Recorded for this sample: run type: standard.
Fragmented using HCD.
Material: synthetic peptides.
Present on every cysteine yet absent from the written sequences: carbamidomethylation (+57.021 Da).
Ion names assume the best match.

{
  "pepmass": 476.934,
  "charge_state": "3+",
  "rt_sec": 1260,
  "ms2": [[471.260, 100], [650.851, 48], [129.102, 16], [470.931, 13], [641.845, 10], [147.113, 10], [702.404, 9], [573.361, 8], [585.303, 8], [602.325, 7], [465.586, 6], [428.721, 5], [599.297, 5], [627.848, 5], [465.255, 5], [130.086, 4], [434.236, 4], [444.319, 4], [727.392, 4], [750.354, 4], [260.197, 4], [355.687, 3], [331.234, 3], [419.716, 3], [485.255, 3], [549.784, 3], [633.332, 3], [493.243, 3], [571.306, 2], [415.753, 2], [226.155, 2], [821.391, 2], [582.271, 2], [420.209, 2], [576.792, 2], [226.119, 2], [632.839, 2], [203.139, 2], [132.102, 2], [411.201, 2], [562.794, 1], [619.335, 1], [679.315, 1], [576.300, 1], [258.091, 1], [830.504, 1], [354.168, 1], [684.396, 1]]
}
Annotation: 147.113: y1, 260.197: y2, 331.234: y3, 444.319: y4, 573.361: y5, 702.404: y6, 830.504: y7, 415.753: y7 2+, 602.325: y10 2+, 650.851: y11 2+, 434.236: y11 3+, 226.155: b2, 485.255: b4, 599.297: b5, 727.392: b6, 428.721: b7 2+, 493.243: b8 2+, 549.784: b9 2+, 585.303: b10 2+, 641.845: b11 2+, 129.102: y1-H2O, 130.086: y1-NH3, 684.396: y6-H2O, 582.271: b5-NH3, 355.687: b6-NH3 2+, 419.716: b7-H2O 2+, 420.209: b7-NH3 2+, 576.300: b10-H2O 2+, 576.792: b10-NH3 2+, 632.839: b11-H2O 2+, 633.332: b11-NH3 2+, 571.306: a5, 470.931: precursor-H2O 3+, 471.260: precursor-NH3 3+, 258.091: int. PC
Putative peptide: KPCVNKEELALK (0.99)
Modified residues: only the fixed ones
Molecular formula: C62H109N17O19S